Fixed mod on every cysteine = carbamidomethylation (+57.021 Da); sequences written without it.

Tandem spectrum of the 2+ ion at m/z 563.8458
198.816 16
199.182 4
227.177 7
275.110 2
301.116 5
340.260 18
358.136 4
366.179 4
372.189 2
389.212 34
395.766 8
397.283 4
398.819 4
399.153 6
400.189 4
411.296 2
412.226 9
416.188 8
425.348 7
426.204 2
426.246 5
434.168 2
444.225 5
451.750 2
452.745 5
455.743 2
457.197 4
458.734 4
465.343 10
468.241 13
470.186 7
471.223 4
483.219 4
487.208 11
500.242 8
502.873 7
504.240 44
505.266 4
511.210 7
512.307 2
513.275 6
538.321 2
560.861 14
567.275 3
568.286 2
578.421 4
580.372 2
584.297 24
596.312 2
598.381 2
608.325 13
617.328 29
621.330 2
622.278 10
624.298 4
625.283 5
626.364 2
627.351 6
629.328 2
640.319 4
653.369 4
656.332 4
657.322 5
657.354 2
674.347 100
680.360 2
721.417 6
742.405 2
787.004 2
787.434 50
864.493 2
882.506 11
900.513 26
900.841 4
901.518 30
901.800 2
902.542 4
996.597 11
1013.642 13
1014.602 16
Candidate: ILLLGLDNAGK
Certainty: very strong
Precursor mass error: +1.1 ppm
Matched intensity: 49%
Backbone bonds with an ion: 6 of 10
Residues whose order the peaks leave open: N8-K11
Annotation: {"199.182": "a2", "227.177": "b2", "301.116": "int DNA", "340.260": "b3", "358.136": "int DNAG", "372.189": "y4-NH3", "389.212": "y4", "397.283": "int LLLG", "487.208": "y5-NH3", "504.240": "y5", "617.328": "y6", "656.332": "y7-H2O", "657.322": "y7-NH3", "674.347": "y7", "787.434": "y8", "882.506": "y9-H2O", "900.513": "y9"}

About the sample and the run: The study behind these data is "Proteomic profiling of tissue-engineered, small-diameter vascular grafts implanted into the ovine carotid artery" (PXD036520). The sample comes from Ovis aries. Proteomic profiling of biodegradable small-diameter tissue-engineered vascular grafts explanted from the sheep carotid artery after long-term implantation, to find molecular signatures of graft remodelling or failure. Grafts are compared with intact contralateral carotid arteries from the same animals. Digestion of the proteins employed trypsin. Analysis was carried out on timsTOF Pro.